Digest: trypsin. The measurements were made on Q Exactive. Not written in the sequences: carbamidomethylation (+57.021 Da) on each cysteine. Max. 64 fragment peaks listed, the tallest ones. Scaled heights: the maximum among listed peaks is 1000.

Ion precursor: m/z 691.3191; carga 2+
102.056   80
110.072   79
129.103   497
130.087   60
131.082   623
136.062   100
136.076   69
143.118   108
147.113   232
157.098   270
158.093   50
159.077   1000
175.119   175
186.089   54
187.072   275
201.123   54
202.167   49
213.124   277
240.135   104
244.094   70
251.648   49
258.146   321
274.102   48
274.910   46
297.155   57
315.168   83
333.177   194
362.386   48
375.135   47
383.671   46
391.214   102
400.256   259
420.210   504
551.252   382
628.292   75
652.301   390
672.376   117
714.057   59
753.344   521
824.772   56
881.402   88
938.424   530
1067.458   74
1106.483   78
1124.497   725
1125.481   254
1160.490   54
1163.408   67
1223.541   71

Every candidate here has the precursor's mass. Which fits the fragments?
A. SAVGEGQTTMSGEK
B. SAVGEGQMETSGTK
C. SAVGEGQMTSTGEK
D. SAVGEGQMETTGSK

A, namely SAVGEGQTTMSGEK. b and y ions matched: 15 for A, 10 for B, 12 for C and 10 for D.

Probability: 99%
Peak identities: 102.056 Imm-E; 129.103 y1-H2O; 130.087 y1-NH3; 131.082 a2; 147.113 y1; 157.098 int VG; 158.093 int GQ-CO; 159.077 b2; 186.089 int GQ; 187.072 int GE; 240.135 b3-H2O; 244.094 int GEG; 258.146 b3; 274.102 int SGE; 297.155 b4-H2O; 315.168 b4; 333.177 y3; 420.210 y4; 551.252 y5; 652.301 y6; 753.344 y7; 881.402 y8; 938.424 y9; 1067.458 y10; 1106.483 b12; 1124.497 y11; 1223.541 y12